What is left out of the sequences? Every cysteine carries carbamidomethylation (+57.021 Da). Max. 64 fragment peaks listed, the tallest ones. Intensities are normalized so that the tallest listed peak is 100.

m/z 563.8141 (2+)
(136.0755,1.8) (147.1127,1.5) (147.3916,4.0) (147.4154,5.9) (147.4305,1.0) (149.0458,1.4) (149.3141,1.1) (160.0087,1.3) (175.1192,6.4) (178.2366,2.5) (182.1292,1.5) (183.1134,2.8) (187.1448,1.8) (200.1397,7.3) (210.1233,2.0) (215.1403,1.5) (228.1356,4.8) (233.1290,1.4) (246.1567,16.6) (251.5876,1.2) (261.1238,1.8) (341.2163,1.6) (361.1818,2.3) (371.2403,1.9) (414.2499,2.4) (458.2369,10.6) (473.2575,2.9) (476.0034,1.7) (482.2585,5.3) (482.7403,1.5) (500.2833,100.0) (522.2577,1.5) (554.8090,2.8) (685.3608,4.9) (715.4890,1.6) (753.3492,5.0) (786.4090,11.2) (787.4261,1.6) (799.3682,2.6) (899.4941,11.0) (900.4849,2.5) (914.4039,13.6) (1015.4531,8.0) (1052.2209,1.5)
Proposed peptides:
  QVITNIPN(deam)AR: 0.99
Calculated monoisotopic mass: 1125.6142 Da
Bond coverage: 7 of 9
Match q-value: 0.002
Protein: Sodium-independent sulfate anion transporter-like (LOC113491917, A0A7E5V9G2)
Taxon: Trichoplusia ni
Order not fixed by the main ion series: Q1-V2, N5-I6
Fragment matches:
175.1192 y1
200.1397 a2
210.1233 b2-H2O
228.1356 b2
246.1567 y2
341.2163 b3
361.1818 y3
458.2369 y4
554.8090 precursor-H2O(2+)
685.3608 y6
786.4090 y7
899.4941 y8

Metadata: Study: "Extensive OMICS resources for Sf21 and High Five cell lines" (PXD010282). Organisms in this study: Spodoptera frugiperda and Trichoplusia ni. The proteins were cleaved with trypsin. Charge deconvolution was applied to those fragments whose charge was readable.